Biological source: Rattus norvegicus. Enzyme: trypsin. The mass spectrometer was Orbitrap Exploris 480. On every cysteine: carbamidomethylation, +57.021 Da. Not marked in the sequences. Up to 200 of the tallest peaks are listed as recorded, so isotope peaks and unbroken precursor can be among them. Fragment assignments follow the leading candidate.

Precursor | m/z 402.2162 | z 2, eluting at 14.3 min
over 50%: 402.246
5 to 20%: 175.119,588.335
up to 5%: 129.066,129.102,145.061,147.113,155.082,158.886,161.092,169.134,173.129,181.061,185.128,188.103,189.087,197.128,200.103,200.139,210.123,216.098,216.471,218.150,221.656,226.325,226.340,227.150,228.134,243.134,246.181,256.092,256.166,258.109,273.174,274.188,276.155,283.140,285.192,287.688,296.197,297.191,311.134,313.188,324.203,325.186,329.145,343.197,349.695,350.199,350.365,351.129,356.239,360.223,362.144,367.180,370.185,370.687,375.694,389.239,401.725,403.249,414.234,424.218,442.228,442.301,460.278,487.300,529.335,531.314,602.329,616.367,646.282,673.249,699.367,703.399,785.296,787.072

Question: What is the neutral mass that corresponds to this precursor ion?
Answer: 802.418 Da = 2 × (m/z − 1.00728).

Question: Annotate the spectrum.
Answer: 147.113 y1, 276.155 y2, 389.239 y3, 460.278 y4, 531.314 y5, 588.335 y6, 216.098 b2, 129.102 y1-H2O, 699.367 y7-NH3, 349.695 y7-H2O²⁺, 256.092 b3-NH3, 188.103 a2, 200.103 int(GAA), 256.166 int(AAL), 313.188 int(GAAL), 350.199 y7-H2O²⁺ iso1

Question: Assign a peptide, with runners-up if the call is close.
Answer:
#1 SQGAALEK: almost certain

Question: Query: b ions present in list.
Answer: b2.

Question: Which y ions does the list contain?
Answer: y1, y2, y3, y4, y5 and y6.

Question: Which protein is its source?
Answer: Malate dehydrogenase, cytoplasmic (Mdh1, O88989), residues 111 to 118.